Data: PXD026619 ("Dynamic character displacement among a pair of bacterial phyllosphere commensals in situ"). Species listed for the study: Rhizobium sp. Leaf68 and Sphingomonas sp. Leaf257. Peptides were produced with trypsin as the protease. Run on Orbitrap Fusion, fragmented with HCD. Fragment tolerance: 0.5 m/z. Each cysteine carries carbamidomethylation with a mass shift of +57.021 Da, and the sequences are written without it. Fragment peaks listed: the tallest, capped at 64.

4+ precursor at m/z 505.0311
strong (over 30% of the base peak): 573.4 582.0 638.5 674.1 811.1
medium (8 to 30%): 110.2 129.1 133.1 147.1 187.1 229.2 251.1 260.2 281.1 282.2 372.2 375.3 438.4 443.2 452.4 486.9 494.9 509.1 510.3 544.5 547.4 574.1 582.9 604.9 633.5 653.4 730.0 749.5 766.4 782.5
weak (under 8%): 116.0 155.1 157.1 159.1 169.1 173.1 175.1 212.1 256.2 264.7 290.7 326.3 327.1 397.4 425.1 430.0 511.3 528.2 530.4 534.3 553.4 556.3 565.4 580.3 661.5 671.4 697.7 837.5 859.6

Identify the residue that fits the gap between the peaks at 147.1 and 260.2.
The difference is 113.1, which corresponds to leucine or isoleucine (L/I), residue mass 113.1.

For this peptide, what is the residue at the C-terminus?
K, that is, lysine.

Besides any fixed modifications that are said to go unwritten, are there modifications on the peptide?
The answer is no.

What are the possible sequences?
VSLPGGCAIGNRPIDLHLK
Certainty: 99%
Other contenders: nothing close

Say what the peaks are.
imm. H 110.2 | y(1)-H2O 129.1 | y(1) 147.1 | a(2) 159.1 | b(2)-H2O 169.1 | b(2) 187.1 | y(2) 260.2 | b(3)-H2O 282.2 | y(4) 510.3 | y(9)-H2O(2+) 544.5 | y(9)(2+) 553.4 | y(10)(2+) 582.0 | y(11)(2+) 638.5 | b(7)-H2O 653.4 | b(7) 671.4 | y(12)(2+) 674.1 | y(14)(2+) 782.5 | y(15)(2+) or b(16)(2+) 811.1 | b(9)-H2O 837.5 | y(16)(2+) 859.6

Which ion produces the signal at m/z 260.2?
The annotation at m/z 260.2 is y(2), which stands for the last 2 residues (LK), charge 1+.

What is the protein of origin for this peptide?
UDP-N-acetylglucosamine 1-carboxyvinyltransferase (murA, A0A7Y7QUU0, Sphingomonas sanguinis), residues 117 to 135; number of other genes with the same peptide: 1.

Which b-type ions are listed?
b2 and b7.